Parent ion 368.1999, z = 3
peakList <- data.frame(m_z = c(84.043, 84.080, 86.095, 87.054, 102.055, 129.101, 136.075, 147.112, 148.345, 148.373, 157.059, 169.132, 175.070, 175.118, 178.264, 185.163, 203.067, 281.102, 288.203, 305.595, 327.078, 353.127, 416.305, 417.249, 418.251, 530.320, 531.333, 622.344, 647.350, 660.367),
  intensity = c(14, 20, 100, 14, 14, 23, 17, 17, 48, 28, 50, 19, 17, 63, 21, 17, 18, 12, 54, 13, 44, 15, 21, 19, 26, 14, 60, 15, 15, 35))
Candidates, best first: {"TNNLEDKLR": "99%"}
PTMs: none; Molecular formula: C45H79N15O17; Theoretical neutral mass: 1101.5778 Da; Share of listed intensity explained: 47%; Bonds covered: 5 of 8; Order not fixed by the main ion series: T1-L4
Annotation: immonium E-H2O = 84.043 | immonium K-NH3 = 84.080 | immonium L/I = 86.095 | immonium N = 87.054 | immonium E = 102.055 | y(1) = 175.118 | y(2) = 288.203 | y(3) = 416.305 | y(4) = 531.333 | y(5) = 660.367

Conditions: Experimental condition: organism: Saccharomyces cerevisiae. The protease here was trypsin. Frag. method: HCD.